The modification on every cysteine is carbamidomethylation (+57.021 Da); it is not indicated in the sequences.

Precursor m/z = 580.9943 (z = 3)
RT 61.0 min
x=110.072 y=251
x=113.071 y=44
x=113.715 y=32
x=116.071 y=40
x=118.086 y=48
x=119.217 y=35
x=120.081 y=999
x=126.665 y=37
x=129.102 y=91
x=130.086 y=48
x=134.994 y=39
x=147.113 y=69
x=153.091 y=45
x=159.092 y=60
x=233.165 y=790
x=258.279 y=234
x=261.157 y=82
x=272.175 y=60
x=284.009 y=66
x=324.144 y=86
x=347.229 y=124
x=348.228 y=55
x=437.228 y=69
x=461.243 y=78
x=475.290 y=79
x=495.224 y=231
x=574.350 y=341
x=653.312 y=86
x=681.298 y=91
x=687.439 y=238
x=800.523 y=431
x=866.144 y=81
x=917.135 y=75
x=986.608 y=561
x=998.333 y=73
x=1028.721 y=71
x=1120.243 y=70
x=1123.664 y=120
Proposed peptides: {"LFDEIHWIIVQSLK": 0.99}
Modified residues: none
Elemental formula: C84H129N19O21
Bond coverage: 9 of 13
From protein: Polyglutamylase complex subunit TTLL1 (TTLL1, O95922)
Protein's organism: Homo sapiens
Measured neutral mass: 1739.961 Da
Fragment matches: y1 147.113, y3 347.229, y4 475.290, y5 574.350, y6 687.439, y7 800.523, y8 986.608, y9 1123.664, b2 261.157, y1-H2O 129.102, y1-NH3 130.086, a2 233.165, internal HW 324.144, internal IHW 437.228, internal DEIH 495.224, Imm-H 110.072, Imm-F 120.081, Imm-W 159.092

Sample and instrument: The sample under study is from Homo sapiens. The digesting enzyme was trypsin. The spectra were recorded with HCD fragmentation.